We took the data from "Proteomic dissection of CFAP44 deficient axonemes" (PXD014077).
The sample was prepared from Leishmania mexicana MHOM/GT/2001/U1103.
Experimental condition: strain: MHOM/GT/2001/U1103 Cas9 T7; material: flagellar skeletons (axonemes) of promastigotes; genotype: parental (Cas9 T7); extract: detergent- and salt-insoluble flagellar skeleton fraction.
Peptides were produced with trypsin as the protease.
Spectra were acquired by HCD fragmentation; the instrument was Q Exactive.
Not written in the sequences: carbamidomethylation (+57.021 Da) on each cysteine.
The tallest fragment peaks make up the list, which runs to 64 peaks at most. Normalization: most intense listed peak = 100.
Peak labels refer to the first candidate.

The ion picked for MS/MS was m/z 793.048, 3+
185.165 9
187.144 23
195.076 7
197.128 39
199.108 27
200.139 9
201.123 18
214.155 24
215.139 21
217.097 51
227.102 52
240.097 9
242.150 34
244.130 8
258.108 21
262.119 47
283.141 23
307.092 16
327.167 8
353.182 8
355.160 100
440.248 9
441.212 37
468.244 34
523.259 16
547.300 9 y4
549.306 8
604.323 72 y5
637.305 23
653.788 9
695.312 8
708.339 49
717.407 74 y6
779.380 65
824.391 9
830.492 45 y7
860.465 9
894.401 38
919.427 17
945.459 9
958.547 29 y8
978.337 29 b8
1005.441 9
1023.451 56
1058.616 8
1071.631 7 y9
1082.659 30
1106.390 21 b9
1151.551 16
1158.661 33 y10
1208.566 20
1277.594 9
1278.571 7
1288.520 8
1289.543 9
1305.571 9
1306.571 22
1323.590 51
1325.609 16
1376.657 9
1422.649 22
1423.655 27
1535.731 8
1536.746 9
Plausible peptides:
1) MGDDCRQDQISLQLIGLMQR (confidence 90%)
Mods: only the fixed ones | Elemental formula: C96H165N31O33S3 | Matched intensity: 21% | Bonds covered: 9 of 19 | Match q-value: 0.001 | Source protein: 1-phosphatidylinositol 4-kinase (LMXM_08_29_1450, E9ALS8) | Observed mass: 2376.122 Da | Order not fixed by the main ion series: M1-D8, L17-R20